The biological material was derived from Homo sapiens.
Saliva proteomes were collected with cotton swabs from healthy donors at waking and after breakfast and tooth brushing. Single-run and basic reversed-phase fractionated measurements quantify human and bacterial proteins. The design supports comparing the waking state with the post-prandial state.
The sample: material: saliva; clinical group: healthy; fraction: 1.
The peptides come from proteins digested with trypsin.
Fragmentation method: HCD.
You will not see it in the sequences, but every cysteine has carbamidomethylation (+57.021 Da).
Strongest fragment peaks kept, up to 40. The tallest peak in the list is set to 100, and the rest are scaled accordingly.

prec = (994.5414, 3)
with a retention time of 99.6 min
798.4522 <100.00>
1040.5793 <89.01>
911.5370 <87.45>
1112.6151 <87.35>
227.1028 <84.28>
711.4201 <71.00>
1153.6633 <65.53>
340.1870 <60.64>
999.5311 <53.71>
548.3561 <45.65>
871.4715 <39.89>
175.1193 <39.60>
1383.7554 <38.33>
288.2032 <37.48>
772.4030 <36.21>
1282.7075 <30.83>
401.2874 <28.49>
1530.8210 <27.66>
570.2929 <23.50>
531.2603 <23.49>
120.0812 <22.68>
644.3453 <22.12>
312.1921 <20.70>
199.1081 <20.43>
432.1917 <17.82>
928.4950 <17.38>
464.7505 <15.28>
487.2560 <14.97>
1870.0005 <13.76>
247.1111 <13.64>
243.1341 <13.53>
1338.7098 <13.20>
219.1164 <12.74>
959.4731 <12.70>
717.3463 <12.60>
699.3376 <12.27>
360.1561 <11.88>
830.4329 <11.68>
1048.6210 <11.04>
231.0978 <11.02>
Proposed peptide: M[Oxidation]VGQVLGAVGALPEIFTELEISYFLLR (99%)
Formula: C139H221N31O39S
Calculated monoisotopic mass: 2980.5984 Da
Explained intensity: 92%
Bond coverage: 22 of 26
Taxon: Homo sapiens
Order taken from the database: M1-V2, G3-Q4, G7-A8, P13-E14
Peaks accounted for: 175.1193 y1 +R, 288.2032 y2 +L, 401.2874 y3 +L, 548.3561 y4 +F, 711.4201 y5 +Y, 798.4522 y6 +S, 911.5370 y7 +I, 1040.5793 y8 +E, 1153.6633 y9 +L, 1282.7075 y10 +E, 1383.7554 y11 +T, 1530.8210 y12 +F, 1870.0005 y15 +PEI, 247.1111 b2 +M[Oxidation]V, 432.1917 b4 +GQ, 531.2603 b5 +V, 644.3453 b6 +L, 772.4030 b8 +GA, 871.4715 b9 +V, 928.4950 b10 +G, 999.5311 b11 +A, 1112.6151 b12 +L, 1338.7098 b14 +PE, 1048.6210 b12-CH4SO, 219.1164 a2, 199.1081 internal PE-CO, 227.1028 internal PE, 231.0978 internal TE, 243.1341 internal EI, 340.1870 internal LPE, 487.2560 internal PEIF, 717.3463 internal PEIFTE, 120.0812 Imm-F